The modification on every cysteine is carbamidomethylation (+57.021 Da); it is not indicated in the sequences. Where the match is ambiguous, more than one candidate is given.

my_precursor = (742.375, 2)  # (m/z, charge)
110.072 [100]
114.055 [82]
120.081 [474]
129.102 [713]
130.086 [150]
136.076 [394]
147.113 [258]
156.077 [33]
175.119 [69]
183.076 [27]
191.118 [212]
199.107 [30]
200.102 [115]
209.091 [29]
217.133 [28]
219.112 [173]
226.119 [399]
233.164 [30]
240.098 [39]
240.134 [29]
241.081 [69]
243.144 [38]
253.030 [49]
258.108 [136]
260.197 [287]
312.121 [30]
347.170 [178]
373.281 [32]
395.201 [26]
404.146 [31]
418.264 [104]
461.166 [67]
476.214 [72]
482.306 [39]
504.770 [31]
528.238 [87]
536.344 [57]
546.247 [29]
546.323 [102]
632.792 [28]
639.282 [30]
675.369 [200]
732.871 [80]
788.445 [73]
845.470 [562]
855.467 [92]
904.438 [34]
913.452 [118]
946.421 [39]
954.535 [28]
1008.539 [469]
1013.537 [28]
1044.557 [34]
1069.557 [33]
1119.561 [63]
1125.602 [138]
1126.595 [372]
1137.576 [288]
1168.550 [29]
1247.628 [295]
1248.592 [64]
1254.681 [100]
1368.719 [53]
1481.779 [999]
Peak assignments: 147.113 -> y1+ +K | 260.197 -> y2+ +I | 418.264 -> y4+ +GT | 546.323 -> y5+ +Q | 675.369 -> y6+ +E | 788.445 -> y7+ +I | 845.470 -> y8+ +G | 1008.539 -> y9+ +Y | 504.770 -> y9++ | 1137.576 -> y10+ +E | 219.112 -> b2+ +FA | 347.170 -> b3+ +Q | 476.214 -> b4+ +E | 639.282 -> b5+ +Y | 129.102 -> y1-H2O+ | 130.086 -> y1-NH3+ | 1119.561 -> y10-H2O+ | 1247.628 -> y11-H2O+ | 191.118 -> a2+ | 200.102 -> int AQ | 240.098 -> int QE-H2O | 258.108 -> int QE | 120.081 -> Imm-F | 136.076 -> Imm-Y
Possible identities: {"FAQEYGIEQGTIK": "very strong"}
Mods: none | Molecular formula: C67H102N16O22 | Theoretical neutral mass: 1482.7355 Da | Explained intensity: 60% | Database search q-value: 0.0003 | Protein: Transmembrane protein 214 (NEMVEDRAFT_v1g244785, A7SEU8) | Protein's organism: Nematostella vectensis | Precursor neutral mass: 1482.735 Da | Order not fixed by the main ion series: F1-A2, G10-T11

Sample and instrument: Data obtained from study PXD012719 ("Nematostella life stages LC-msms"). In terms of species, the sample is from Nematostella vectensis. Cleavage enzyme: trypsin. Instrument: Q Exactive. Fragments with a clear isotope pattern were recalculated as singly charged ions.